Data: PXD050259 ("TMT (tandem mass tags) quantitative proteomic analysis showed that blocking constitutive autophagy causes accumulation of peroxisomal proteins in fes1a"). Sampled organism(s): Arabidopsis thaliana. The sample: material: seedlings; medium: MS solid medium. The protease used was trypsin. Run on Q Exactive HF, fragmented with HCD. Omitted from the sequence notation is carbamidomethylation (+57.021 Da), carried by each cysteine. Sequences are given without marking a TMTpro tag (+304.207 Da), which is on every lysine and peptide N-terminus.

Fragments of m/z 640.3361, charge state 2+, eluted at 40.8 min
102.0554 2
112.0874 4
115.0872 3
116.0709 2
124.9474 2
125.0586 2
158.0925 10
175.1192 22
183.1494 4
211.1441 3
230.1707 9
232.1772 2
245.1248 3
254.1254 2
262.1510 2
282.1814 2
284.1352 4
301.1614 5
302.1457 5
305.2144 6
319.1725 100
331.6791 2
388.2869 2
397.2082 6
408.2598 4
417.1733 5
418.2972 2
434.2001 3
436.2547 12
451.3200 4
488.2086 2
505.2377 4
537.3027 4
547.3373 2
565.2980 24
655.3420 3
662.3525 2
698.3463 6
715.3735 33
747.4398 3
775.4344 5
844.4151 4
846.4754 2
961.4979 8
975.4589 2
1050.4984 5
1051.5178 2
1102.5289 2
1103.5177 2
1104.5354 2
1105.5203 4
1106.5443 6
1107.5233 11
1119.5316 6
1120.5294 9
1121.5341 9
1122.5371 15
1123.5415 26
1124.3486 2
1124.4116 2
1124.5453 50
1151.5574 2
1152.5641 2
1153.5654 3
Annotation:
imm. E 102.06
imm. R-NH3 112.09
y1-NH3+ 158.09
y1+ 175.12
int PL-CO 183.15
int PL 211.14
y2-NH3+ 245.12
y2+ 262.15
int PLA 282.18
y3-H2O+ 301.16
y3-NH3+ 302.15
tag ion 305.21
y3+ 319.17
int PLAD 397.21
a1+ 408.26
y4-NH3+ 417.17
y4+ 434.20
b1+ 436.25
y5-NH3+ 488.21
y5+ 505.24
a2+ 537.30
b2+ 565.30
b3+ 662.35
y7-NH3+ 698.35
y7+ 715.37
a4+ 747.44
b4+ 775.43
y8+ 844.42
b5+ 846.48
b6+ 961.50
Rank 1: MEPLADGSR
Match probability: 0.99
Modified residues: only the fixed ones | Chemical formula: C47[13C]7H91N13[15N]2O18S | Calculated monoisotopic mass: 1278.6563 Da | Cleavages seen: 8 of 8 | Precursor neutral mass: 1278.658 Da | Residues whose order the peaks leave open: none